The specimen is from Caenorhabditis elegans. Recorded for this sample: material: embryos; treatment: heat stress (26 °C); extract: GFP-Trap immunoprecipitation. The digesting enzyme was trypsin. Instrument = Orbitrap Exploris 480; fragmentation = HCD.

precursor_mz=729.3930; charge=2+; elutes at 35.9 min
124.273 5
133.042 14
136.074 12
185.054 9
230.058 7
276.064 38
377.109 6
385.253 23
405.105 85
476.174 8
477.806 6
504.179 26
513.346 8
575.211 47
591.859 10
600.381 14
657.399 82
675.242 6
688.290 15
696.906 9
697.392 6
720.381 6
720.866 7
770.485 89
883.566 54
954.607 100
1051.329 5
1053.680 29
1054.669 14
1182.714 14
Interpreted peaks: y3 (385.253), y4 (513.346), y5 (600.381), y6 (657.399), y7 (770.485), y8 (883.566), y9 (954.607), y9^2+ (477.806), y10 (1053.680), y11 (1182.714), y11^2+ (591.859), b2 (276.064), b3 (405.105), b4 (504.179), b5 (575.211), b6 (688.290), a1 (133.042), a3 (377.109), prec-H2O^2+ (720.381), prec-NH3^2+ (720.866)
Peptide candidates:
1. C[+57.0215]DEVAIIGSKPLR | secure, 99%
Modified residues: carbamidomethylation on C1
Formula: C62H108N18O20S
Matched intensity: 89%
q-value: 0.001
Protein match: Small ribosomal subunit protein eS17 (rps-17, O01692)
Location: 35-47
Organism: Caenorhabditis elegans
Stretches of unproven order: C1-D2, P11-R13